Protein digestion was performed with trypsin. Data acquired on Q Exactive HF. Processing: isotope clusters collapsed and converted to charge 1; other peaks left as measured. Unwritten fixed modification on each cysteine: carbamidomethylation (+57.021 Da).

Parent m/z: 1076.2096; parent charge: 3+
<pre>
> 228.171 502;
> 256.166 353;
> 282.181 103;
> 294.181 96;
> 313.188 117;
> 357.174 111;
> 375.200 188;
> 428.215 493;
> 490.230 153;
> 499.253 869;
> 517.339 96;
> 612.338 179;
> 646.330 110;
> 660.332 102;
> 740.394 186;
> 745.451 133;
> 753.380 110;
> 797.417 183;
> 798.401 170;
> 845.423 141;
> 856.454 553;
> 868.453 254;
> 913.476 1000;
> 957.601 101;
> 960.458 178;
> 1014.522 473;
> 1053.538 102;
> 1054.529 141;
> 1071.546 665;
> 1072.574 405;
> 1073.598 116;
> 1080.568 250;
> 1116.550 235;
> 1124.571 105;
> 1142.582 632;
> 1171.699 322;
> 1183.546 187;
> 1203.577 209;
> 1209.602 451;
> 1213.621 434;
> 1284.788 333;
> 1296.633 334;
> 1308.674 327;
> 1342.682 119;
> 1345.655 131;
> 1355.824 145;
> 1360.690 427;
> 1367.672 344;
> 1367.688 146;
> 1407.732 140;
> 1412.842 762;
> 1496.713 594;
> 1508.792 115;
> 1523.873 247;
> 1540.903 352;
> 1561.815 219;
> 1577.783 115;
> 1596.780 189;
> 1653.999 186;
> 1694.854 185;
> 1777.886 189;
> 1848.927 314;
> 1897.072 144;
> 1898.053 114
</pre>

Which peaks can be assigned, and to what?
PPV internal at 294.181, y3 at 375.200, y4 at 490.230, y10-NH3++ at 499.253, y6 at 660.332, b8 at 753.380, y8 at 856.454, y9 at 913.476, y10 at 1014.522, y11-H2O at 1053.538, y11 at 1071.546, y12-H2O at 1124.571, y12 at 1142.582, b12 at 1183.546, y13 at 1213.621, b13 at 1296.633, y14-H2O at 1342.682, y14 at 1360.690, b14 at 1367.672, b15 at 1496.713, b16-H2O at 1577.783, b17 at 1694.854, b18-H2O at 1777.886, b19-H2O at 1848.927

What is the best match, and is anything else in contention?
EGTPPVTATAEELAEVVTAFAAGTGPVAVDAER (99%)

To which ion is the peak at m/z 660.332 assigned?
The peak at m/z 660.332 is the ion y6, which here means the last 6 residues (AVDAER), charge 1+.